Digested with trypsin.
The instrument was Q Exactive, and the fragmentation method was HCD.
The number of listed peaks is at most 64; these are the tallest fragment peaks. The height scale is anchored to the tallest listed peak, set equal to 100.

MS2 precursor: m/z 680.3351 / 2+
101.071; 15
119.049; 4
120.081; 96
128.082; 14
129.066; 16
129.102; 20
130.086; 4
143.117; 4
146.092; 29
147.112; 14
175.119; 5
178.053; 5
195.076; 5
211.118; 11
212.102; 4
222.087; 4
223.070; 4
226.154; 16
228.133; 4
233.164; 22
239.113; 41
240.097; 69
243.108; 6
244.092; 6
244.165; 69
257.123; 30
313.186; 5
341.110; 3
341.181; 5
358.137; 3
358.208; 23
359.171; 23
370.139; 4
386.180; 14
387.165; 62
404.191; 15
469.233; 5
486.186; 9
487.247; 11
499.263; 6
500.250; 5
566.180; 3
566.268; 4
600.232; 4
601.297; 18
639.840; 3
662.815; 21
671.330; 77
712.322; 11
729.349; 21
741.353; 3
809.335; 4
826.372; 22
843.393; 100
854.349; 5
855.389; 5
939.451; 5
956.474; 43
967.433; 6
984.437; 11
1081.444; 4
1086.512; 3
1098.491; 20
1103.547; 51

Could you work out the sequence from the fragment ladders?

Precursor at m/z 680.3351 and 2+, hence neutral mass 1358.656 Da.

y ions read from the C-terminal end; the starting point is water plus a proton (19.018):
y1 147.112: +128.094 = K
y2 244.165: +97.053 = P
y3 358.208: +114.043 = N
y4 487.247: +129.039 = E
y5 601.297: +114.050 = N
y6 729.349: +128.052 = Q
y7 843.393: +114.044 = N
y8 956.474: +113.081 = L/I
y9 1103.547: +147.073 = F
What remains between the final y ion and the whole peptide (MH+)? 256.12 = a gap consistent with Q + Q

From a start of one proton (1.007), the b ions read from the N-terminal end:
b2 257.123: +256.116 = a gap consistent with Q + Q
b3 404.191: +147.068 = F

From these steps alone: (256.116 Da)FLNQNENPK. L = Leu or Ile.

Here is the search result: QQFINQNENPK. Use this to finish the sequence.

Gap 256.116 -> QQ (256.117)
Its calculated mass is 1358.658 Da, and the precursor gives 1358.656.

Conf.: 0.99
Identified fragments:
147.112 y1+ +K
244.165 y2+ +P
358.208 y3+ +N
487.247 y4+ +E
601.297 y5+ +N
729.349 y6+ +Q
843.393 y7+ +N
956.474 y8+ +I
1103.547 y9+ +F
257.123 b2+ +QQ
404.191 b3+ +F
129.102 y1-H2O+
130.086 y1-NH3+
226.154 y2-H2O+
341.181 y3-NH3+
469.233 y4-H2O+
712.322 y6-NH3+
826.372 y7-NH3+
939.451 y8-NH3+
1086.512 y9-NH3+
239.113 b2-H2O+
240.097 b2-NH3+
386.180 b3-H2O+
387.165 b3-NH3+
499.263 b4-H2O+
500.250 b4-NH3+
984.437 b8-H2O+
1098.491 b9-H2O+
101.071 a1+
671.330 p-H2O++
212.102 internal-NP
228.133 internal-IN
243.108 internal-NQ
244.092 internal-NE
358.137 internal-NEN
120.081 F immonium